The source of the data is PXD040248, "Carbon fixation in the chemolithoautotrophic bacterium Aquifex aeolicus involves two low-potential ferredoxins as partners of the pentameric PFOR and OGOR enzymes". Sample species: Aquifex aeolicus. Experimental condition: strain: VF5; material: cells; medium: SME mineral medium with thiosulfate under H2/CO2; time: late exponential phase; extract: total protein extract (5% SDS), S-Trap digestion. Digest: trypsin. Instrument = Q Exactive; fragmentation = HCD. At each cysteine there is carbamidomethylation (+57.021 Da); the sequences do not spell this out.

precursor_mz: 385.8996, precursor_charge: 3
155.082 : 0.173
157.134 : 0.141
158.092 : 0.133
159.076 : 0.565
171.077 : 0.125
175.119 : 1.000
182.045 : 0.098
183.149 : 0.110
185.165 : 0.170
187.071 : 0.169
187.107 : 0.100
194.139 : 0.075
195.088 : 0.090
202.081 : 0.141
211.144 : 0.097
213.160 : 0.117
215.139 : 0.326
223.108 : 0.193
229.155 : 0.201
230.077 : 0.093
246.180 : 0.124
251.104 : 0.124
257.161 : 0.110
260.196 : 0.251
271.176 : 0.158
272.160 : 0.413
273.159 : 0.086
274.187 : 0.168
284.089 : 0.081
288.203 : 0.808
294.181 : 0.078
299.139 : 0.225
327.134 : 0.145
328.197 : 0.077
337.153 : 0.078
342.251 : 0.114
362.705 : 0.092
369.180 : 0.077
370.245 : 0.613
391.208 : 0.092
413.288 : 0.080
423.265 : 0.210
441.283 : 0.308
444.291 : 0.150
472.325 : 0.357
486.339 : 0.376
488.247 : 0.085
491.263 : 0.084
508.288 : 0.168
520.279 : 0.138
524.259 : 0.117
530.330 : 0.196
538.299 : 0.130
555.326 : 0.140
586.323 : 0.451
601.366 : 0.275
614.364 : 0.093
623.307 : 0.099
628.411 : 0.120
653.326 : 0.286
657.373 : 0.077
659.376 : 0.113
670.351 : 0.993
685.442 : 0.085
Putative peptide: KGAIANDVVIR
Posterior probability: 99%
Calculated monoisotopic mass: 1154.6772 Da; Intensity explained: 46%; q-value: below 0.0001; Protein: Outer membrane protein c (oprC, O66812); Position in protein: 62-72; Taxon: Aquifex aeolicus; Residues the ladder does not order: K1-A3
Peak identities:
175.119,y_1
288.203,y_2
194.139,y_3^2+
486.339,y_4
601.366,y_5
257.161,b_3
370.245,b_4
441.283,b_5
555.326,b_6
670.351,b_7
158.092,y_1-17
271.176,y_2-17
538.299,b_6-17
653.326,b_7-17
342.251,a_4
413.288,a_5
185.165,internal VI-28
202.081,internal ND-28
213.160,internal VI
230.077,internal ND